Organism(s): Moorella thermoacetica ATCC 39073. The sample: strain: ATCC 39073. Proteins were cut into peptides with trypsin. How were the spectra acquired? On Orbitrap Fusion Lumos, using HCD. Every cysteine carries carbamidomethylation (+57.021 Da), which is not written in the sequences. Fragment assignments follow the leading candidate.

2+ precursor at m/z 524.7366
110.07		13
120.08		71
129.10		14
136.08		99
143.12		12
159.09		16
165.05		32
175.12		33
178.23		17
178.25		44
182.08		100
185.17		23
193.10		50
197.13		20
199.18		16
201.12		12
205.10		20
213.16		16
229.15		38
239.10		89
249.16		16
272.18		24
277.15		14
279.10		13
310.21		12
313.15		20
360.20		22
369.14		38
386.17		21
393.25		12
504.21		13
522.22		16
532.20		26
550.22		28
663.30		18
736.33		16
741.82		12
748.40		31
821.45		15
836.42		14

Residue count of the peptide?
It contains 9 residues.

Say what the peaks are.
182.08: y1 +Y
239.10: y2 +G
386.17: y3 +F
550.22: b5
663.30: b6 +I
369.14: b4-H2O
532.20: b5-H2O
522.22: a5
205.10: int FG
249.16: int YI-CO
277.15: int YI
279.10: int DY
120.08: immonium F
136.08: immonium Y

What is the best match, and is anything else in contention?
EAADYIFGY
Estimated confidence: 0.98
Other contenders: n/a

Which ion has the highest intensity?
Ion: y1. m/z: 182.08. Corresponds to the last residue (Y), charge 1+.

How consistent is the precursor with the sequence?
Expected m/z 524.7347; deviation +3.5 ppm.

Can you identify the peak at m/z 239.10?
m/z 239.10 is due to y2, that is, the last 2 residues (GY), charge 1+.